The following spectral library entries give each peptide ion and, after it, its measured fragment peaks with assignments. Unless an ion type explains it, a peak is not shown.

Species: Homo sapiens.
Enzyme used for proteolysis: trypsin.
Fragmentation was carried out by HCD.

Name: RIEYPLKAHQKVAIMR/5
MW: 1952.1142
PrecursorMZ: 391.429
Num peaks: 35
110.071 5 imm H
112.087 2 imm R-NH3
136.076 100 imm Y
157.108 6 y1-H2O
175.119 11 y1
183.149 23 int PL-CO
209.103 7 int AH
211.144 7 int PL
242.199 9 a2
266.124 3 int HQ
270.192 21 b2
289.133 5 y2-NH3
306.159 26 y2
337.162 3 int AHQ
371.239 25 a3
381.224 5 b3-H2O
382.211 3 b3-NH3
399.235 100 b3
419.242 14 y3
432.263 5 y11 3+
464.615 25 y12 3+
464.948 34 y12 3+ isotope
490.280 29 y4
491.784 11 y8 2+
527.302 11 y9 2+
534.302 7 a4
547.337 3 int PLKAH
562.297 20 b4
589.349 29 y5
591.350 28 y10 2+
647.892 16 y11 2+
675.397 4 int PLKAHQ
717.441 11 y6
845.499 10 y7
1053.599 2 y9
Posterior probability: 99%

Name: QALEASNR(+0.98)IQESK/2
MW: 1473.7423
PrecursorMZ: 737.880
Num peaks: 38
102.056 34 imm E
129.102 68 y1-H2O
130.087 22 y1-NH3
147.113 40 y1
172.108 79 a2
173.093 18 int EA-CO
182.092 68 b2-H2O
183.077 33 b2-NH3
200.103 100 b2
201.087 23 int EA
215.139 17 int LE-CO
234.145 63 y2
242.150 15 int IQ
243.134 62 int LE
258.108 16 int QE
295.176 24 b3-H2O
296.161 70 b3-NH3
313.187 61 b3
314.169 26 int ALE
345.177 41 y3-H2O
363.186 29 y3
424.220 33 b4-H2O
425.203 25 b4-NH3
473.232 26 y4-H2O
474.221 44 y4-NH3
491.246 65 y4
495.258 15 b5-H2O
604.330 77 y5
728.869 14 p-H2O 2+
858.433 14 y7-NH3
875.456 15 y7
945.469 27 y8-NH3
962.491 28 y8
1016.503 28 y9-NH3
1033.534 30 y9
1145.546 17 y10-NH3
1162.580 15 y10
1258.624 14 y11-NH3
Posterior probability: 95%

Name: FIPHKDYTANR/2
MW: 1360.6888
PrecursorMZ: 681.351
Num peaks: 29
110.072 29 imm H
120.081 30 imm F
175.119 10 y1
207.124 22 int PH-CO
233.165 43 a2
235.118 94 int PH
261.159 7 b2
266.161 14 int HK
272.135 2 y2-NH3
289.161 2 y2
360.197 3 y3
363.213 8 int PHK
434.219 10 y7 2+
461.246 9 y4
478.240 5 int PHKD
493.742 4 y8-H2O 2+
494.236 3 y8-NH3 2+
502.748 84 y8 2+
542.269 12 y9-H2O 2+
551.274 99 y9 2+
607.815 2 y10 2+
624.309 46 y5
722.308 3 y6-NH3
739.335 61 y6
849.422 2 y7-H2O
850.406 6 y7-NH3
867.430 100 y7
1004.488 21 y8
1101.542 53 y9
Posterior probability: 99%